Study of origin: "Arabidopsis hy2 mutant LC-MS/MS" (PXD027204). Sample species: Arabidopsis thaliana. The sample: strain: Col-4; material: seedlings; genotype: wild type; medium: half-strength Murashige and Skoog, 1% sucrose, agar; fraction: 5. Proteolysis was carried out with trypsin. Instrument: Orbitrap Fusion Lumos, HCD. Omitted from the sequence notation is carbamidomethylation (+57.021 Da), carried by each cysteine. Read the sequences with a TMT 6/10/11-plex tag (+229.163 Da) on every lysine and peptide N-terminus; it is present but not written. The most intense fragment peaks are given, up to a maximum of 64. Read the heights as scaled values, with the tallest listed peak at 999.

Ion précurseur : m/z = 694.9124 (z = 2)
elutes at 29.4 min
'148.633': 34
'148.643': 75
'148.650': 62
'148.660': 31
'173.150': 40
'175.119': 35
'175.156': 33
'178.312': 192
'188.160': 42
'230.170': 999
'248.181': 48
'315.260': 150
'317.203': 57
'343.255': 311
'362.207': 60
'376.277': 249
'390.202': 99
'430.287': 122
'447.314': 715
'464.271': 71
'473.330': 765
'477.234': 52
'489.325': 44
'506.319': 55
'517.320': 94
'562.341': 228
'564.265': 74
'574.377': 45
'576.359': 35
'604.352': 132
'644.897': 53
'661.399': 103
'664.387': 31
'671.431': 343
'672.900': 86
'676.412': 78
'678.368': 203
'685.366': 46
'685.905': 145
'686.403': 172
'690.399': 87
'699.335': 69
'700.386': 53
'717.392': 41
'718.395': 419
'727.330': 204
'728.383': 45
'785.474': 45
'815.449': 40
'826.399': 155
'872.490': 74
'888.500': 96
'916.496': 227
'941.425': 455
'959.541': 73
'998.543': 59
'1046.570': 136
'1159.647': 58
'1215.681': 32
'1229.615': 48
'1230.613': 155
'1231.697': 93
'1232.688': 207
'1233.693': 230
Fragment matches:
| m/z | ion |
|---|---|
| 376.28 | y1 +K |
| 473.33 | y2 +P |
| 574.38 | y3 +T |
| 671.43 | y4 +P |
| 785.47 | y5 +N |
| 959.54 | y7 +SS |
| 1046.57 | y8 +S |
| 343.26 | b1 +L |
| 430.29 | b2 +S |
| 517.32 | b3 +S |
| 604.35 | b4 +S |
| 718.40 | b5 +N |
| 815.45 | b6 +P |
| 916.50 | b7 +T |
| 700.39 | b5-H2O |
| 315.26 | a1 |
| 489.33 | a3 |
| 576.36 | a4 |
| 690.40 | a5 |
| 888.50 | a7 |
| 685.91 | prec-H2O 2+ |
| 686.40 | prec-NH3 2+ |
| 230.17 | tag ion |
Top candidate: LSSSNPTPK (0.99)
Formula: C55[13C]8H107N13[15N]2O19 | Theoretical neutral mass: 1387.8077 Da | Backbone bonds with an ion: 8 of 8 | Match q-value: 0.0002 | Residues the ladder does not order: none